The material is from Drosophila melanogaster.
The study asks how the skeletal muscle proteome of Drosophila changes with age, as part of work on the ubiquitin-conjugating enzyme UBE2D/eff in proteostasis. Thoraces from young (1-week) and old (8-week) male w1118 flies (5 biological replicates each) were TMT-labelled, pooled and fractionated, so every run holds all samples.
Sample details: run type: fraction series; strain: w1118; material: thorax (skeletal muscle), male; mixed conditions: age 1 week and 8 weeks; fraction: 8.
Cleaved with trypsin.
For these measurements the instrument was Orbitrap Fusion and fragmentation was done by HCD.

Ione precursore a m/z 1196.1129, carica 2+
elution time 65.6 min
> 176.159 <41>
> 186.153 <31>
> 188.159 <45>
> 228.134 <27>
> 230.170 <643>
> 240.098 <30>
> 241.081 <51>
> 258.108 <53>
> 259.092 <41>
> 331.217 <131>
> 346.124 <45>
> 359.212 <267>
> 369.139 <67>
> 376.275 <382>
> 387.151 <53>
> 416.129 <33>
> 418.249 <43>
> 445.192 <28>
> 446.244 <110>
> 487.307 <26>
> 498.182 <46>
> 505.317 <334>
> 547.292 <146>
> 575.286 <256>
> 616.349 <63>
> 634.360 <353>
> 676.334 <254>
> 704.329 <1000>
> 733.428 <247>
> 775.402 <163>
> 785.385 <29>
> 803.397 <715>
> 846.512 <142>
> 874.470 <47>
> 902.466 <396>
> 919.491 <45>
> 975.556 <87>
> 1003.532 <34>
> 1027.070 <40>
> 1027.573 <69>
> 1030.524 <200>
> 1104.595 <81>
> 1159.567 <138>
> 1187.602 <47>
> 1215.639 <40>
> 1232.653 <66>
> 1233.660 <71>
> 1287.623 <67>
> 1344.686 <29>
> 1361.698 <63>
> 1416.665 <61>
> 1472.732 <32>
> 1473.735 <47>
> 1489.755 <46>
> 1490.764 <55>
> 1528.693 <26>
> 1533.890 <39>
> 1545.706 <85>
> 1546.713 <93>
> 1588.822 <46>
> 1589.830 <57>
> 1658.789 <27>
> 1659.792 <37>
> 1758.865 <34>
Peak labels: 376.275 y1; 505.317 y2; 634.360 y3; 733.428 y4; 846.512 y5; 975.556 y6; 1104.595 y7; 1232.653 y8; 1361.698 y9; 1489.755 y10; 1588.822 y11; 359.212 b1; 446.244 b2; 575.286 b3; 704.329 b4; 803.397 b5; 902.466 b6; 1030.524 b7; 1159.567 b8; 1287.623 b9; 1416.665 b10; 1545.706 b11; 1658.789 b12; 487.307 y2-18; 616.349 y3-18; 1215.639 y8-17; 1472.732 y10-17; 785.385 b5-18; 1528.693 b11-17; 331.217 a1; 418.249 a2; 547.292 a3; 676.334 a4; 775.402 a5; 874.470 a6; 1187.602 prec-17(2+); 228.134 internal-VQ; 240.098 internal-QE-18; 241.081 internal-EE-18; 258.108 internal-QE; 259.092 internal-EE; 346.124 internal-SEE; 369.139 internal-EQE-18; 387.151 internal-EQE; 445.192 internal-SEEV; 230.170 tag ion; 1233.660 y8 iso1; 1473.735 y10-17 iso1; 1490.764 y10 iso1; 1546.713 b11 iso1; 1589.830 y11 iso1; 1659.792 b12 iso1
Best hit: (tmt)-ESEEVVQEQEEIVEEK(tmt) (99%)
Modified residues: a TMT 6/10/11-plex tag on the N-terminus and a TMT 6/10/11-plex tag on K16
Formula: C96[13C]8H169N21[15N]2O40
Calculated mass: 2390.2106 Da
Error: +0.3 ppm
Intensity explained: 94%
Bond coverage: 15 of 15
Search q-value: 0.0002
Source protein: Titin (sls, Q9I7U4)
Location: 5742-5757
Taxon: Drosophila melanogaster
Measured neutral mass: 2390.211 Da